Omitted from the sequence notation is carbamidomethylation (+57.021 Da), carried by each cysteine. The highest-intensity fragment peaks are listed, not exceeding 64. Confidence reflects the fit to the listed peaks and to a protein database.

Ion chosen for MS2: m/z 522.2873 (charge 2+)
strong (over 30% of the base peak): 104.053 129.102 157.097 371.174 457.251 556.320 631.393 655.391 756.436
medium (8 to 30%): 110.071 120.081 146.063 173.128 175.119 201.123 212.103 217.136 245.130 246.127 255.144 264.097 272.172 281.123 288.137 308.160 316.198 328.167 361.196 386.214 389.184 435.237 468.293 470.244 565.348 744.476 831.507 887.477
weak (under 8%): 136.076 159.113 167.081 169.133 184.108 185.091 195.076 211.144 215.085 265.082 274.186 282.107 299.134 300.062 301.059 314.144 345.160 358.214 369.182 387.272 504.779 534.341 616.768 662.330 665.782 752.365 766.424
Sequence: (+43.01)-LMTVVANPR
Confidence in the match: probable
Runners-up: -
Elemental formula: C44H78N14O13S
Error: +0.7 ppm
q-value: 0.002
Peak labels:
imm. M: 104.053
a1: 129.102
b1: 157.097
TV-CO internal: 173.128
y1: 175.119
NP-CO internal: 184.108
TV internal: 201.123
NP internal: 212.103
y2-NH3: 255.144
y2: 272.172
b2: 288.137
b3-H2O: 371.174
y3: 386.214
b3: 389.184
y8-H2O^2: 435.237
y4: 457.251
b4-H2O: 470.244
y5: 556.320
y6: 655.391
y7: 756.436
y8: 887.477

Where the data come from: Digestion was done with trypsin. The instrument was Q Exactive.